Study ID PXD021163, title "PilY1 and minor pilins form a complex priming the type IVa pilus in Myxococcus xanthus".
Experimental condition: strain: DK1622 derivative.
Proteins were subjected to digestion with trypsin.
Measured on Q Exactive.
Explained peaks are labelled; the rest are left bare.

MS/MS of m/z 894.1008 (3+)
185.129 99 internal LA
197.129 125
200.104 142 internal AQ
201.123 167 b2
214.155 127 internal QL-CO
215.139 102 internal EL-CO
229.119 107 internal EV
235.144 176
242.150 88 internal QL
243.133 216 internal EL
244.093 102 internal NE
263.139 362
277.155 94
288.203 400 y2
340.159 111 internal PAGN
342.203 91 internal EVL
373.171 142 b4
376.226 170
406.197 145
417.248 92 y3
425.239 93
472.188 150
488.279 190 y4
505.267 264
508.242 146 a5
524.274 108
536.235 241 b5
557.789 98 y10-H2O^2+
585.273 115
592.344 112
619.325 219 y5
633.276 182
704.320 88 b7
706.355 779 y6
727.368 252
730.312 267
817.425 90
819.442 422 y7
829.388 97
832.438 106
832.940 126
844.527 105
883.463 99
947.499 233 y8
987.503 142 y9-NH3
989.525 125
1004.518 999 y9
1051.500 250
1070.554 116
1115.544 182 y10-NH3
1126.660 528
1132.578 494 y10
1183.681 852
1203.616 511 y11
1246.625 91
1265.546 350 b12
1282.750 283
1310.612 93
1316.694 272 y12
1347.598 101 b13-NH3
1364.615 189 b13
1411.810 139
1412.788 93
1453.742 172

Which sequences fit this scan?
* LSGDYPAGNFNEVLAQGQLSMAELR (90%)
Probably co-isolated: VYLEVGPGQTLTQLLR, 2+, precursor 894.01. Ions: 263.139 [b2] | 376.226 [b3] | 505.267 [b4] | 844.527 [y7] | 1126.660 [y10] | 1183.681 [y11] | 1282.750 [y12]